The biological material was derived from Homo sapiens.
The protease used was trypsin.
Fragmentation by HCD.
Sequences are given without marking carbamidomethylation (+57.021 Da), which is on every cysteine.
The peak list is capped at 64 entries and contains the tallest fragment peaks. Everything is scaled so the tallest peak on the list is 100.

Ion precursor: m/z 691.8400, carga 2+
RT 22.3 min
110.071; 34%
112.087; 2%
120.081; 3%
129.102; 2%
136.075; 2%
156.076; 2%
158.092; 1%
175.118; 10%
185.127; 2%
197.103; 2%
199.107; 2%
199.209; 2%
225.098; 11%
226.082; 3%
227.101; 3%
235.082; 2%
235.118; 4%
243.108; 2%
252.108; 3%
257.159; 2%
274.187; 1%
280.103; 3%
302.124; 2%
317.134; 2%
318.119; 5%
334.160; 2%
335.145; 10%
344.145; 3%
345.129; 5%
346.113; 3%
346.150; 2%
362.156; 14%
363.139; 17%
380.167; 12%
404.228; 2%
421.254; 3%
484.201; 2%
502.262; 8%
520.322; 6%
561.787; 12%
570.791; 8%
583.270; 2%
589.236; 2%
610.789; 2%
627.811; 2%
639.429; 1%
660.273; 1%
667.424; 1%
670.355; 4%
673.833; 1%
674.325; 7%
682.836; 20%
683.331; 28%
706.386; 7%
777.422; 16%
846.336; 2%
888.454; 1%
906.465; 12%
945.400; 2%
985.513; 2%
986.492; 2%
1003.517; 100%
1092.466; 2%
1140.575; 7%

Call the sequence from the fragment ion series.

Precursor m/z 691.8400 at 2+ works out to 1381.665 Da neutral mass.

y ladder, read from the C-terminal end, beginning with water plus a proton (19.018):
y1 175.118: +156.100 = R
y2 274.187: +99.069 = V
y3 421.254: +147.067 = F
y4 520.322: +99.068 = V
y ion 706.386: +186.064 = a gap (could be W, or A + D, or E + G, in either order)
y ion 777.422: +71.036 = A
y ion 906.465: +129.043 = E
y ion 1003.517: +97.052 = P
y ion 1140.575: +137.058 = H
Mass difference, last y ion to MH+: 242.10 = a gap (could be N + Q, in either order)

b series, reading in from the N-terminus, initial value a proton (1.007):
b2 243.108: +242.101 = a gap (could be N + Q, in either order)
b3 380.167: +137.059 = H

From these steps alone: <242.101>HPEA<186.064>VFVR.

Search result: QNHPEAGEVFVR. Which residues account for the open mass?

The gap of 242.101 is QN, calculated 242.102.
The gap of 186.064 is GE, calculated 186.064.
Peptide mass: 1381.674 Da (calculated).

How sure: very strong, 99%
Annotation: imm H (110.071); imm R-NH3 (112.087); imm F (120.081); y1-NH3 (158.092); y1 (175.118); internal-PE-CO (199.107); b2-H2O (225.098); b2-NH3 (226.082); internal-PE (227.101); internal-HP (235.118); b2 (243.108); internal-NH (252.108); y2-NH3 (257.159); y2 (274.187); b3-H2O (362.156); b3-NH3 (363.139); b3 (380.167); y3-NH3 (404.228); y3 (421.254); internal-PEAGE (484.201); y9 2+ (502.262); y4 (520.322); y10-H2O 2+ (561.787); y10 2+ (570.791); internal-PEAGEV (583.270); b5-NH3 (589.236); y11 2+ (627.811); b6-NH3 (660.273); precursor-H2O 2+ (682.836); precursor-NH3 2+ (683.331); y6 (706.386); y7 (777.422); b8-NH3 (846.336); y8-H2O (888.454); y8 (906.465); b9-NH3 (945.400); y9-H2O (985.513); y9-NH3 (986.492); y9 (1003.517); b10-NH3 (1092.466); y10 (1140.575)